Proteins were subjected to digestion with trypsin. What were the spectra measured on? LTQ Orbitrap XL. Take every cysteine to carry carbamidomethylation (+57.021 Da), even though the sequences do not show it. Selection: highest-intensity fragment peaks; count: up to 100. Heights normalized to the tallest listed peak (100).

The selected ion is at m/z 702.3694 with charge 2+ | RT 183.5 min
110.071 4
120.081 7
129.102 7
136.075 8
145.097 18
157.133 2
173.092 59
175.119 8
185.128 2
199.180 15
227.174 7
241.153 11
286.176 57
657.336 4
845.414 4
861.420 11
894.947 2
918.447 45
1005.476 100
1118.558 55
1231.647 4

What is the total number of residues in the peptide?
Residue count: 13.

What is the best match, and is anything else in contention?
TAILSGGFTYFAR
How sure: near certain, 99%

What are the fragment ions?
Imm-F (120.081), Imm-Y (136.075), a2 (145.097), internal AI-CO (157.133), b2 (173.092), y1 (175.119), internal AI (185.128), internal IL-CO (199.180), internal IL (227.174), b3 (286.176), y5 (657.336), y7 (861.420), y8 (918.447), y9 (1005.476), y10 (1118.558), y11 (1231.647)

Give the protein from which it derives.
Phosphoserine phosphatase (serB, Q88DB8), residues 291 to 303.

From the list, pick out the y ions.
y1, y5, y7, y8, y9, y10 and y11.

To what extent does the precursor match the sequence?
The theoretical m/z is 702.3695, which gives an error of -0.2 ppm.